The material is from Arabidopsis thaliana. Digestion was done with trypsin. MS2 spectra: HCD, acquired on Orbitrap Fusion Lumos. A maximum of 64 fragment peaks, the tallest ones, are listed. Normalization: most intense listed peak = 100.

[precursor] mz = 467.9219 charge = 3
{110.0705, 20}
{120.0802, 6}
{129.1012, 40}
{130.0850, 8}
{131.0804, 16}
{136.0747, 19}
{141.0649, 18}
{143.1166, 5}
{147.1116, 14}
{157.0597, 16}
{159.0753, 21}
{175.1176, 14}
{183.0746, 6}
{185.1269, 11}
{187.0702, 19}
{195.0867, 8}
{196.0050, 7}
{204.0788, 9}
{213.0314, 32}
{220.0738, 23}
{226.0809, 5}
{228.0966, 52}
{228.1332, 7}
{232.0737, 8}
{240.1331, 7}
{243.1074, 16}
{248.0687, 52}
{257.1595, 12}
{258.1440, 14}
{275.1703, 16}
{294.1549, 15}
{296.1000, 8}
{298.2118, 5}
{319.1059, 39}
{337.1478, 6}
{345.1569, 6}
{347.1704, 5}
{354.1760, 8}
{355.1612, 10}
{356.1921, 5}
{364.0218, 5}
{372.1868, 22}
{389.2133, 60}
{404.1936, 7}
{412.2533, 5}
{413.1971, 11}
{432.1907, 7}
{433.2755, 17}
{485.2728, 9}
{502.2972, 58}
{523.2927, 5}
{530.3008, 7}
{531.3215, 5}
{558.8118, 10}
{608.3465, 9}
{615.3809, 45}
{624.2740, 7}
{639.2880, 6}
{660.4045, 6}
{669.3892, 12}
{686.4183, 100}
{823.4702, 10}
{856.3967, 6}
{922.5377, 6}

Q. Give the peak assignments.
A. 147.1116 [y1], 433.2755 [y4], 660.4045 [y6], 823.4702 [y7], 922.5377 [y8], 530.3008 [y9²⁺], 558.8118 [y10²⁺], 608.3465 [y11²⁺], 187.0702 [b2], 856.3967 [b8], 129.1012 [y1-H2O], 130.0850 [y1-NH3], 159.0753 [a2], 258.1440 [a3], 110.0705 [Imm-H], 136.0747 [Imm-Y]

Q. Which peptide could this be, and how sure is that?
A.
1) GEVGHVYNIGTKK: 0.99
Likely co-fragmented peptide: SC[+57.0215]ALINQK (2+), giving 248.0687 [b2], 275.1703 [y2], 319.1059 [b3], 389.2133 [y3], 432.1907 [b4], 502.2972 [y4], 615.3809 [y5], 686.4183 [y6]